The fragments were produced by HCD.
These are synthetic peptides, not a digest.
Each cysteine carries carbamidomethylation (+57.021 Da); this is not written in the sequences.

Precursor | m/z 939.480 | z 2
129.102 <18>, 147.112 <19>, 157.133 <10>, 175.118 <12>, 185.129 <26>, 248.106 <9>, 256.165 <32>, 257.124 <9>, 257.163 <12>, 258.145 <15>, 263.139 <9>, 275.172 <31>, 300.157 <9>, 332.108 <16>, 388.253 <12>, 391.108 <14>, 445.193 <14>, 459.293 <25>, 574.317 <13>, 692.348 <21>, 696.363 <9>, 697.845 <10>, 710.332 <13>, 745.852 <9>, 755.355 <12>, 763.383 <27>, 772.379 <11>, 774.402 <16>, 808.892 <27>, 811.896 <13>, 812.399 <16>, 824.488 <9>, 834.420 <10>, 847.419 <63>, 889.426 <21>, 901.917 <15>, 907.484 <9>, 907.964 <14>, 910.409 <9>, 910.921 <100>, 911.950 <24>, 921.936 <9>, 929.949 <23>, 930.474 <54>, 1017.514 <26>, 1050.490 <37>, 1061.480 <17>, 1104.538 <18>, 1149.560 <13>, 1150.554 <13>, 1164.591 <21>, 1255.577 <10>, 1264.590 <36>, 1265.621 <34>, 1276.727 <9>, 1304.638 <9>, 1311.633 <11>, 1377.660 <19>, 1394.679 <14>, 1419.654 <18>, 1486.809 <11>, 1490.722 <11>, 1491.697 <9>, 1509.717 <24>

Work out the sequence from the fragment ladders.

A neutral mass of 1876.945 Da follows from the precursor at m/z 939.480 with charge 2+.

Start at 19.018 (water plus a proton) and follow the y series from the C-terminus:
y1 147.112: +128.094 = K
y2 275.172: +128.060 = Q
y3 388.253: +113.081 = L/I
y4 459.293: +71.040 = A
y5 574.317: +115.024 = D
y7 774.402: +200.085 = a mass that would fit A + E
y8 889.426: +115.024 = D
y9 1017.514: +128.088 = K
y10 1164.591: +147.077 = F
y11 1265.621: +101.030 = T
y12 1394.679: +129.058 = E
y13 1509.717: +115.038 = D
MH+ minus the last y ion: 368.24 = a gap of unknown composition

From a start of one proton (1.007), the b ions read from the N-terminal end:
b2 185.129: +184.122 = a mass that would fit A + L/I
b3 256.165: +71.036 = A
b? 1104.538: +848.373 = a gap of unknown composition
b? 1419.654: +315.116 = a mass that would fit E + W

The complement of y 1509.717 lies 113.08 from b 256.165: L/I

From these steps alone: {184.122}ALDETFKD{200.085}DALQK. L stands for leucine or isoleucine, which have the same mass.

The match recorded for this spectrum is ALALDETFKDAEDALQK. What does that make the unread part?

184.122 = AL (calculated 184.121)
200.085 = AE (calculated 200.080)
Peptide mass: 1876.942 Da (calculated).

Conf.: 0.99
Peak labels: 147.112 (y1) | 275.172 (y2) | 388.253 (y3) | 459.293 (y4) | 574.317 (y5) | 774.402 (y7) | 889.426 (y8) | 1017.514 (y9) | 1164.591 (y10) | 1265.621 (y11) | 1394.679 (y12) | 697.845 (y12^2+) | 1509.717 (y13) | 755.355 (y13^2+) | 811.896 (y14^2+) | 847.419 (y15^2+) | 185.129 (b2) | 256.165 (b3) | 1104.538 (b10) | 1304.638 (b12) | 1419.654 (b13) | 710.332 (b13^2+) | 1490.722 (b14) | 745.852 (b14^2+) | 129.102 (y1-H2O) | 257.163 (y2-H2O) | 258.145 (y2-NH3) | 1377.660 (y12-NH3) | 1491.697 (y13-H2O) | 696.363 (b7-H2O) | 157.133 (a2) | 930.474 (precursor-H2O^2+) | 300.157 (int ALD) | 812.399 (y14^2+ M+1)